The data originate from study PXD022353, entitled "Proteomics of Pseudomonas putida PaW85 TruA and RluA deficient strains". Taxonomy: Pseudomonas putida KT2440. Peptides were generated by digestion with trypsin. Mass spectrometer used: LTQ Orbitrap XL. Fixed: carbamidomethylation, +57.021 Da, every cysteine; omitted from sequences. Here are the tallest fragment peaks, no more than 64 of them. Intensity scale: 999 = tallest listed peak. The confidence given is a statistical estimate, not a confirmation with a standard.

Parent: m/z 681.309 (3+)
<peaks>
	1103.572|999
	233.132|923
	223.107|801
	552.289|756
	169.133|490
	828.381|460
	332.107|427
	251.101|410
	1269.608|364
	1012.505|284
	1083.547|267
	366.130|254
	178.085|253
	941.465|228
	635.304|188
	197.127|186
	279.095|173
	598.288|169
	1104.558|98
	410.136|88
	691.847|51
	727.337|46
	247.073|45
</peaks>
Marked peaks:
m/z 598.288: y5
m/z 727.337: y6
m/z 828.381: y7
m/z 941.465: y8
m/z 1012.505: y9
m/z 1083.547: y10
m/z 1269.608: y12
m/z 635.304: y12++
m/z 691.847: y13++
m/z 251.101: b2
m/z 223.107: a2
m/z 247.073: int DM
m/z 279.095: int YD
m/z 366.130: int SYD
m/z 410.136: int YDM
Potential peptides:
  YSYDMLGEAALTEHDAQK, high, 99%
Mods: none; Elemental formula: C88H132N22O32S; Monoisotopic mass: 2040.9099 Da; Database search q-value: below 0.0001; Source protein: Bifunctional protein PutA (putA, Q88D80); Position in protein: 280-297; Species: Pseudomonas putida; Order not shown by the fragments: Y1-S2, Y3-M5, G7-E8, H14-K18